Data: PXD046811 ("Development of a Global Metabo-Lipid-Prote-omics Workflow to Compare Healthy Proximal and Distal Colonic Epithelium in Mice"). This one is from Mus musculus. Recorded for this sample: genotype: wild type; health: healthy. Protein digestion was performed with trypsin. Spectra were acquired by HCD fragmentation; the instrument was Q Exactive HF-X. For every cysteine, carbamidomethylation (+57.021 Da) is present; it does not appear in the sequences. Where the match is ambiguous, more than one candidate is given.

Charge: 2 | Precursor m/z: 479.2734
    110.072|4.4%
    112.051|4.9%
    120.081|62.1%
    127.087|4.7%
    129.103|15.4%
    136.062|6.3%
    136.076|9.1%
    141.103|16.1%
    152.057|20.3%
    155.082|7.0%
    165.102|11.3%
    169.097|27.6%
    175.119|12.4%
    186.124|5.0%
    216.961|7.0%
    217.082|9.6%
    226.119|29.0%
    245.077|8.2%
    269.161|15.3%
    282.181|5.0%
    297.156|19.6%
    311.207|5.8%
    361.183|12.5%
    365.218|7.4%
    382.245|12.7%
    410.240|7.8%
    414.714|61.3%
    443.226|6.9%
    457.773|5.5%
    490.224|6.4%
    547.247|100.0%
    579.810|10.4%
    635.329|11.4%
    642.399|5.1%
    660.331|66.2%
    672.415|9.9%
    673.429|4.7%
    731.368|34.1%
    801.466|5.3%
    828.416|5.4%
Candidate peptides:
#1 SEVEKLPR (0.90)
Calculated mass: 956.5291 Da
Precursor error: +3.3 ppm
Share of listed intensity explained: 4%
Protein match: Serine/threonine-protein kinase 10 (Stk10, O55098)
Residues: 665-672
Species: Mus musculus
Neutral mass: 956.532 Da
Residues the ladder does not order: S1-E2, E4-P7
Peak annotations: y1 = 175.119, b2 = 217.082, y5 = 642.399
Likely also present: AGPALGEGER, 2+, precursor 478.74. Ions: b3 = 226.119, b4 = 297.156, y3 = 361.183, b5 = 410.240, y4 = 490.224, y5 = 547.247, y6 = 660.331, y7 = 731.368, y8 = 828.416